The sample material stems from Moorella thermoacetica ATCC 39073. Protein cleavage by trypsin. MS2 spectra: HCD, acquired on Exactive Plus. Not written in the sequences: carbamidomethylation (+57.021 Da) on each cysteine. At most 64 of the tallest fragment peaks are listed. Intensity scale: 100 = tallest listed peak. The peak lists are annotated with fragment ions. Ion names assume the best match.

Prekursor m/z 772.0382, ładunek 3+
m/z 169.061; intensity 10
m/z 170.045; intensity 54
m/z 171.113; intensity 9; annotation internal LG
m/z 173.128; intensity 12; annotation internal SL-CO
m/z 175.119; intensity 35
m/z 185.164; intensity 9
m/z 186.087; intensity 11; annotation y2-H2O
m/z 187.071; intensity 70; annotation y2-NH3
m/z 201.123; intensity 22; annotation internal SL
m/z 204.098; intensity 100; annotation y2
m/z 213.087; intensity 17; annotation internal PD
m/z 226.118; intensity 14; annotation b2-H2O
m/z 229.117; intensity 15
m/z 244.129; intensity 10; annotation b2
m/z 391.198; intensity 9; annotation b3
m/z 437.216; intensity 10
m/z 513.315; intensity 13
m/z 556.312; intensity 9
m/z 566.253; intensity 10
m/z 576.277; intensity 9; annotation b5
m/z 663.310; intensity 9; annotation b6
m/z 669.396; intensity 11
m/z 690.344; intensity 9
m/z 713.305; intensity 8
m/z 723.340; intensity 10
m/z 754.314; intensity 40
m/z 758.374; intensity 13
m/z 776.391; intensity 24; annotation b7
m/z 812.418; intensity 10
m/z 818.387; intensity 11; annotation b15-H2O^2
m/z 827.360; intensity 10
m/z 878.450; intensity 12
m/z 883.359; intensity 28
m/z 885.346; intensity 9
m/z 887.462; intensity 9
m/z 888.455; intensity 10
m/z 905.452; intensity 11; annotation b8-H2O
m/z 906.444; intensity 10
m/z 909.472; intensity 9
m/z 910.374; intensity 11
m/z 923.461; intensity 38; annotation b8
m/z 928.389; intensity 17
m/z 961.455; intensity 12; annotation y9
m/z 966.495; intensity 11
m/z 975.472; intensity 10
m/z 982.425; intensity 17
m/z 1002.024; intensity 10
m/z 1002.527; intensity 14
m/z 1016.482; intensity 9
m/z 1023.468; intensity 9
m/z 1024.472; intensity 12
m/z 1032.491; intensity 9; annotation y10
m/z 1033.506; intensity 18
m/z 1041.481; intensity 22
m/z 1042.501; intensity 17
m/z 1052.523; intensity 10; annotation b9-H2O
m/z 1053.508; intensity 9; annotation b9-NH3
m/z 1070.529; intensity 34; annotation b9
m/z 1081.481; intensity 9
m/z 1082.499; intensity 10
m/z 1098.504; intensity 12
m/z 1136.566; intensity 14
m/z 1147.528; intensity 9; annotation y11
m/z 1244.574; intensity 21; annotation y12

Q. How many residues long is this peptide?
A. Peptide length = 21 residues.

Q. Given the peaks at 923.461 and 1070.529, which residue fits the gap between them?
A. With a residue mass of 147.068, phenylalanine (F) matches the gap of 147.068.

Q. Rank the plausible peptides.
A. DKFGQSLFFPDAGKDENTLGQ (prob. 0.99)